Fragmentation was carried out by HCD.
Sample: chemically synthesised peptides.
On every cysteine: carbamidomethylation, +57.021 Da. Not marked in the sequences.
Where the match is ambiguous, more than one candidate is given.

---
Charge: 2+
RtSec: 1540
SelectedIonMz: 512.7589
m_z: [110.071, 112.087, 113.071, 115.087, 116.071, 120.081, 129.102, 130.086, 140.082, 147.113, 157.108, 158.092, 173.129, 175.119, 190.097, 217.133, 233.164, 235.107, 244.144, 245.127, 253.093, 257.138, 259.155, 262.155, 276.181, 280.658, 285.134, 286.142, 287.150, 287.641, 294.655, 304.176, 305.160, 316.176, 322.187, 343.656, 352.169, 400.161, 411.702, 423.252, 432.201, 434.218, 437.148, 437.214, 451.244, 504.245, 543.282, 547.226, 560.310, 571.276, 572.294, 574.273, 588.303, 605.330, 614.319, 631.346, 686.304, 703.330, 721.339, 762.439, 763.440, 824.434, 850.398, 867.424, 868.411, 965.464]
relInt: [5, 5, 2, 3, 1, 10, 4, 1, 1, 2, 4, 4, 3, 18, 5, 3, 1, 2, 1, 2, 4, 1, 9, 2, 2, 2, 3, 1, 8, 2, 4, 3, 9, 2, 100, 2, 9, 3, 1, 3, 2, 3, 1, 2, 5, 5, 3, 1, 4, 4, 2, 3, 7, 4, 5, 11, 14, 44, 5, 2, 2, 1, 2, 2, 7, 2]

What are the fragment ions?
m/z 175.119: y1 +R
m/z 322.187: y2 +F
m/z 437.214: y3 +D
m/z 574.273: y4 +H
m/z 287.641: y4++
m/z 721.339: y5 +F
m/z 868.411: y6 +F
m/z 304.176: b2 +RF
m/z 451.244: b3 +F
m/z 588.303: b4 +H
m/z 294.655: b4++
m/z 703.330: b5 +D
m/z 352.169: b5++
m/z 850.398: b6 +F
m/z 157.108: y1-H2O
m/z 158.092: y1-NH3
m/z 305.160: y2-NH3
m/z 287.150: b2-NH3
m/z 434.218: b3-NH3
m/z 571.276: b4-NH3
m/z 286.142: b4-NH3++
m/z 686.304: b5-NH3
m/z 343.656: b5-NH3++
m/z 276.181: a2
m/z 423.252: a3
m/z 560.310: a4
m/z 504.245: parent-NH3++
m/z 253.093: internal-HD
m/z 257.138: internal-FH-CO
m/z 285.134: internal-FH
m/z 400.161: internal-FHD
m/z 432.201: internal-FFH
m/z 547.226: internal-FFHD
m/z 110.071: Imm-H
m/z 112.087: Imm-R-NH3
m/z 120.081: Imm-F

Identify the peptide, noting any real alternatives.
RFFHDFR
Confidence in the match: very strong, 99%